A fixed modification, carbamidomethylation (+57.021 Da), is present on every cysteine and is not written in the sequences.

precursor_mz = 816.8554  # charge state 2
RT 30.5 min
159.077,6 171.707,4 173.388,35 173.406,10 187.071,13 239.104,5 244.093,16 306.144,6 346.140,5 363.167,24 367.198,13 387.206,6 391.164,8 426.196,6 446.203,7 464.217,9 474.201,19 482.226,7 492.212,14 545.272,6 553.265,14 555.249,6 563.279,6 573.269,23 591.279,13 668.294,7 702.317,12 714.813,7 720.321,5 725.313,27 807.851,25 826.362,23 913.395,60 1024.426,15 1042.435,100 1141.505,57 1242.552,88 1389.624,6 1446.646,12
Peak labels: y2 +GY (239.104); y3 +K (367.198); y4 +D (482.226); y5 +A (553.265); y6 +D (668.294); y7 +G (725.313); y8 +T (826.362); y9 +S (913.395); y10 +E (1042.435); y11 +V (1141.505); y12 +T (1242.552); y13 +F (1389.624); y14 +G (1446.646); b2 +GE (187.071); b3 +G (244.093); b4 +F (391.164); b5 +T (492.212); b6 +V (591.279); b7 +E (720.321); y4-H2O (464.217); y10-H2O (1024.426); y14-H2O++ (714.813); b5-H2O (474.201); b6-H2O (573.269); b7-H2O (702.317); a2 (159.077); a4 (363.167); p-H2O++ (807.851); int(GFT) (306.144)
Peptide candidates:
* GEGFTVESTGDADKGY 99%
Modifications: none
Calculated monoisotopic mass: 1631.6951 Da
Share of listed intensity explained: 87%
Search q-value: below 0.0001
From protein: Uncharacterized protein (FEAC_18280, A0A0D8FTL5)
Location: 29-44
Taxon: Ferrimicrobium acidiphilum
Specificity: one end was not made by the enzyme

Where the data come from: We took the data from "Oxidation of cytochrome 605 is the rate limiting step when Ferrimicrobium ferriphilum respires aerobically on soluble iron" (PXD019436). Sampled organism(s): Ferrimicrobium acidiphilum DSM 19497. Experimental condition: run type: fraction series; strain: DSM 19497; material: cells; fraction: basic reverse phase fraction 02. Digestion protease: trypsin. Fragmentation by HCD; spectra measured on Orbitrap Fusion.